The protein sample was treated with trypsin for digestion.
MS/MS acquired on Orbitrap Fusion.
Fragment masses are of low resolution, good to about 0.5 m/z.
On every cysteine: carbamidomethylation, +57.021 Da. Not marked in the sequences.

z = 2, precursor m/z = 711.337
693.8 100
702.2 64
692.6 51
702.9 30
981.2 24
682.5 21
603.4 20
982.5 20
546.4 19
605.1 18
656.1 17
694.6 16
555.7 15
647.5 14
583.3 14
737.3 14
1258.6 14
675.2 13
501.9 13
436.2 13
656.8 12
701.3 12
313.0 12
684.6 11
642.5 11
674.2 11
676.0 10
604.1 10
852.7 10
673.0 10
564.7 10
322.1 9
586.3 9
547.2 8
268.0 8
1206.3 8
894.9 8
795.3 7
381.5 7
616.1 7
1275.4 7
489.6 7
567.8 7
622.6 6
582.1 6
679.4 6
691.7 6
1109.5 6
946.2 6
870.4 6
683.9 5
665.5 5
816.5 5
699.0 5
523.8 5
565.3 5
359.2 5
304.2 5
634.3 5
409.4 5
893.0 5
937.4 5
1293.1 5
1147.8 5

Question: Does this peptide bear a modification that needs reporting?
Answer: No, none.

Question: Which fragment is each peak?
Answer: y7 737.3, y9 981.2, y10 1109.5, y12^2 647.5, b3 313.0, b8 870.4, y10-18^2 546.4, precursor-18^2 702.2

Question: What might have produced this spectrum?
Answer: QAIQEDNAGNYAK (99%)

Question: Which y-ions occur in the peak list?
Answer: y7, y9, y10 and y12.

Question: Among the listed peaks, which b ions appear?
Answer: b3 and b8.